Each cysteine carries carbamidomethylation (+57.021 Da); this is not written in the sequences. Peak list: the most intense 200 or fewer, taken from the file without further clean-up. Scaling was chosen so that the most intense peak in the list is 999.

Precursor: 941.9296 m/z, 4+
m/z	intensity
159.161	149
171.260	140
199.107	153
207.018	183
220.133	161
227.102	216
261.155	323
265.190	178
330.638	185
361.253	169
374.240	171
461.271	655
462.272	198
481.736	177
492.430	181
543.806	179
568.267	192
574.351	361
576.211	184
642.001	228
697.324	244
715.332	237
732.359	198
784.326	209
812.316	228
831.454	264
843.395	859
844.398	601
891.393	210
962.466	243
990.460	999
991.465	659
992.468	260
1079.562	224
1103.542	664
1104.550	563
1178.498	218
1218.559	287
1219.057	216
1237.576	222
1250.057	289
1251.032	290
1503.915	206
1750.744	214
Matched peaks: {"199.107": "internal-PE-CO", "227.102": "internal-PE", "261.155": "y2", "374.240": "y3", "461.271": "y4", "462.272": "y4 iso1", "568.267": "b5", "574.351": "y5", "697.324": "b6-H2O", "715.332": "b6", "831.454": "y7", "843.395": "b7", "844.398": "b7 iso1", "962.466": "a8", "990.460": "b8", "991.465": "b8 iso1", "992.468": "b8 iso2", "1079.562": "y9", "1103.542": "b9", "1104.550": "b9 iso1", "1250.057": "y21²⁺"}
Peptide call: VETHTFQFLYPEGDEFHFM(+15.99)NAETFEQISLNK
Certainty: highly likely
Elemental formula: C172H242N40O54S | Calculated mass: 3763.7141 Da | Precursor mass error: -6.6 ppm | Bonds covered: 12 of 30 | Protein match: Elongation factor P (efp, A5FFT9) | Taxon: Flavobacterium johnsoniae | Precursor neutral mass: 3763.689 Da | Order not shown by the fragments: V1-T5, P11-E22, T23-F24, E25-Q26, N30-K31

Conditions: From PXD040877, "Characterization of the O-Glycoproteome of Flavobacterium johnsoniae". Sample species: Flavobacterium johnsoniae UW101. Sample details: strain: UW101; material: soluble fraction; extract: SDS-PAGE gel bands, trypsin digest. The protease used was trypsin. The instrument in this experiment was Orbitrap Fusion Lumos.